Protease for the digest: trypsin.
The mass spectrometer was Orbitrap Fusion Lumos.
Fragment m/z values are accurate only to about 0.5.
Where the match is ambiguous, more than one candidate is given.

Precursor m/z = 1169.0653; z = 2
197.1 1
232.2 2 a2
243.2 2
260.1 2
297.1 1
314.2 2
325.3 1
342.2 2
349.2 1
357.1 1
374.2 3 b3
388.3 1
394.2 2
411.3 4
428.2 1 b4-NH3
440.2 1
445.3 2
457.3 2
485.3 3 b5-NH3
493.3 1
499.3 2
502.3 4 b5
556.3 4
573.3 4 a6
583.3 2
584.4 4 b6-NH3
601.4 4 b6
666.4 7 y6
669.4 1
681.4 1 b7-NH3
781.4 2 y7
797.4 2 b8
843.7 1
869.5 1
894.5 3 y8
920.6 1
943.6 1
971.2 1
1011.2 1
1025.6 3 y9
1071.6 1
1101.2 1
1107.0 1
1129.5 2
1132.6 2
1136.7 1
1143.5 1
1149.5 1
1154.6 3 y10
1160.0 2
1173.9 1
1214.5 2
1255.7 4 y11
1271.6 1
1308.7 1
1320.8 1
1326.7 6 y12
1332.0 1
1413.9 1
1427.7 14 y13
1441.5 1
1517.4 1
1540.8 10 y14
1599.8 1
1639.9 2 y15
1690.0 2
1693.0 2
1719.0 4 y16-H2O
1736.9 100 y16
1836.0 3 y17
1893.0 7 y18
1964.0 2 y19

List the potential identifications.
* C[+57.0215]VNAGVPVITATEMLDSMVSSR (99%)

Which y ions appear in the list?
y6, y7, y8, y9, y10, y11, y12, y13, y14, y15, y16, y17, y18 and y19.

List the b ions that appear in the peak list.
b3, b5, b6 and b8.

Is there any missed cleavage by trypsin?
Missed sites: 0.